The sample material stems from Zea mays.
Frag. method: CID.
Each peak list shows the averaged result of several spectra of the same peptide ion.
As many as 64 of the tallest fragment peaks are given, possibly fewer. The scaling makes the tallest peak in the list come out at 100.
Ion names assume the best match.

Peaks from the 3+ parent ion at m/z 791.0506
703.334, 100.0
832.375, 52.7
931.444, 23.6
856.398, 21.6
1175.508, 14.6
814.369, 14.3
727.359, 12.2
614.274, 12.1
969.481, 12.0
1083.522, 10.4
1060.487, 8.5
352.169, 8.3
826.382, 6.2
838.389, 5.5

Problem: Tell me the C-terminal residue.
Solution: The residue is lysine (K).

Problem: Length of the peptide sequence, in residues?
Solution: 21 residues long.

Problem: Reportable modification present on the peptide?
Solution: No, there is none to report.

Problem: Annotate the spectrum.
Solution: 703.334: y7, 352.169: y7++, 832.375: y8 +E, 931.444: y9 +V, 1060.487: y10 +E, 1175.508: y11 +D, 614.274: b5, 727.359: b6 +L, 856.398: b7 +E, 969.481: b8 +L, 1083.522: b9 +N, 814.369: y8-H2O, 838.389: b7-H2O

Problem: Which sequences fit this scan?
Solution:
1) IYSSYLELNLDEVEPSMSGPK (prob. 0.99)

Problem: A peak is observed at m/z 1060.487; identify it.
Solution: Ion y10 is the peak at m/z 1060.487: the last 10 residues (EVEPSMSGPK), charge 1+.

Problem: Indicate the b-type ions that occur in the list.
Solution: b5, b6, b7, b8 and b9.

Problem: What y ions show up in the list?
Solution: y7, y8, y9, y10 and y11.

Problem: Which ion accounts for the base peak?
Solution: m/z 703.334, ion y7, the last 7 residues (PSMSGPK), charge 1+.